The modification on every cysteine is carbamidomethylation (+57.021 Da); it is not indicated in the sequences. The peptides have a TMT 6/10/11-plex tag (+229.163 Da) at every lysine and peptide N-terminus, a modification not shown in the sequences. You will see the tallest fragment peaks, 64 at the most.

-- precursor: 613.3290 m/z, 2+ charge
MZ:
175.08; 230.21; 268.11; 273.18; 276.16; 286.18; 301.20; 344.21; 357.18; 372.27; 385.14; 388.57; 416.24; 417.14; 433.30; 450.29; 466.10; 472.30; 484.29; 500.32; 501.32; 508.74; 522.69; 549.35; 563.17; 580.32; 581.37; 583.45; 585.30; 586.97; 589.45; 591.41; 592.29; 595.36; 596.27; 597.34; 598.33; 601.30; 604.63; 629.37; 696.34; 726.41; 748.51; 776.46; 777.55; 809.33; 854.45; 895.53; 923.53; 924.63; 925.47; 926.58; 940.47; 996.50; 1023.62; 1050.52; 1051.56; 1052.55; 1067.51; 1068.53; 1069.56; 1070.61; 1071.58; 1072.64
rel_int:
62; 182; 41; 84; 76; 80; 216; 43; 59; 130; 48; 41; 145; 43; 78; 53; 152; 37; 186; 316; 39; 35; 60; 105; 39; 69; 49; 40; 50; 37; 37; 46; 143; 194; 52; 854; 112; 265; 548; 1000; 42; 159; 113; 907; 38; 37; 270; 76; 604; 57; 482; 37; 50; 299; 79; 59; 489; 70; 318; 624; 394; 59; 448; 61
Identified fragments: 175.08 y1; 450.29 y3; 597.34 y4; 726.41 y5; 854.45 y6; 925.47 y7; 301.20 b1; 372.27 b2; 500.32 b3; 629.37 b4; 776.46 b5; 923.53 b6; 1051.56 b7; 286.18 y2-17; 433.30 y3-17; 580.32 y4-17; 273.18 a1; 344.21 a2; 472.30 a3; 748.51 a5; 895.53 a6; 1023.62 a7; 604.63 prec-18^2; 501.32 b3 isotope; 598.33 y4 isotope; 777.55 b5 isotope; 924.63 b6 isotope; 926.58 y7 isotope; 1052.55 b7 isotope
Sequence: AAQEFFQR 99%
Modified residues: only the fixed ones
Chemical formula: C53[13C]4H85N14[15N]O15
Calculated monoisotopic mass: 1224.6454 Da
Measured neutral mass: 1224.643 Da
Order not fixed by the main ion series: none

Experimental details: Sample: Homo sapiens. Proteolytic enzyme: trypsin. The measurements used Orbitrap Fusion Lumos as the mass spectrometer and CID for fragmentation. Fragment tolerance: 0.5 m/z.